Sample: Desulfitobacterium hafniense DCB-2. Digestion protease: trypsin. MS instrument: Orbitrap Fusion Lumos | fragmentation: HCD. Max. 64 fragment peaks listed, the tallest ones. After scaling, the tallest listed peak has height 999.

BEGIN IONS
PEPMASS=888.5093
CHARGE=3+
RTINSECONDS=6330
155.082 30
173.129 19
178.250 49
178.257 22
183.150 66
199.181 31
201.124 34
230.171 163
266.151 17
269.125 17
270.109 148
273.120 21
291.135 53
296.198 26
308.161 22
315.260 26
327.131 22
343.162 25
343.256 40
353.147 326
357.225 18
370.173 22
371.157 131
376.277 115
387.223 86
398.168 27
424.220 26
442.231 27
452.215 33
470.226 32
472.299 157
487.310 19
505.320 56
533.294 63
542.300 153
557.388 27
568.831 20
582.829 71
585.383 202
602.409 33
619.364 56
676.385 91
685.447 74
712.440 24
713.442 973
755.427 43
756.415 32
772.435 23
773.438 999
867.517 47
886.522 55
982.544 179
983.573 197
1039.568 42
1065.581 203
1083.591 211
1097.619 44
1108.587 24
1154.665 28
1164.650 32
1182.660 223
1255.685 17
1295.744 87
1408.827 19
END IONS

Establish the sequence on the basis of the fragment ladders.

The precursor is at m/z 888.5093, its charge is 3+, and its neutral mass is 2662.506 Da.

y ions read from the C-terminal end; the starting point is water plus a proton (19.018):
y1 376.277: +357.259 = K(+229.16)
y2 505.320: +129.043 = E
y3 619.364: +114.044 = N
y4 676.385: +57.021 = G
y5 773.438: +97.053 = P
y6 886.522: +113.084 = L/I
y7 983.573: +97.051 = P
y8 1097.619: +114.046 = N
y10 1255.685: +158.066 = a gap that could be A + S, or G + T
MH+ - last y ion: 1407.83 = an unassigned stretch

b series, read from the N-terminus, starting from a proton (1.007):
b1 343.256: +342.249 = L/I with the terminal +229.16
b2 472.299: +129.043 = E
b3 585.383: +113.084 = L/I
b4 713.442: +128.059 = Q
b6 867.517: +154.075 = a gap that could be G + P
b7 982.544: +115.027 = D
b8 1083.591: +101.047 = T
b9 1182.660: +99.069 = V
b10 1295.744: +113.084 = L/I
b11 1408.827: +113.083 = L/I

These singly charged ions give only part of the sequence: [TMT6plex]-LELQ[gap 154.075]DTVLL[gap 158.066]NPLPGNEK[TMT6plex]. L is written for L/I.

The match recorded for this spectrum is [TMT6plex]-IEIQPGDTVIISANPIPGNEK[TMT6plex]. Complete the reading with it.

PG accounts for the 154.075 gap (calc. 154.074).
SA accounts for the 158.066 gap (calc. 158.069).
Peptide mass: 2662.495 Da (calculated).

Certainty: 0.99
Fragment ions:
376.277 → y1
505.320 → y2
619.364 → y3
676.385 → y4
773.438 → y5
387.223 → y5++
886.522 → y6
983.573 → y7
1097.619 → y8
1255.685 → y10
343.256 → b1
472.299 → b2
585.383 → b3
713.442 → b4
867.517 → b6
982.544 → b7
1083.591 → b8
1182.660 → b9
1295.744 → b10
1408.827 → b11
487.310 → y2-H2O
755.427 → y5-H2O
756.415 → y5-NH3
1065.581 → b8-H2O
1164.650 → b9-H2O
315.260 → a1
557.388 → a3
685.447 → a4
1154.665 → a9
155.082 → internal PG
173.129 → internal TV-CO
201.124 → internal TV
269.125 → internal PGN
270.109 → internal PGD
273.120 → internal SAN
370.173 → internal SANP
371.157 → internal PGDT
398.168 → internal QPGD
470.226 → internal PGDTV
230.171 → intact tag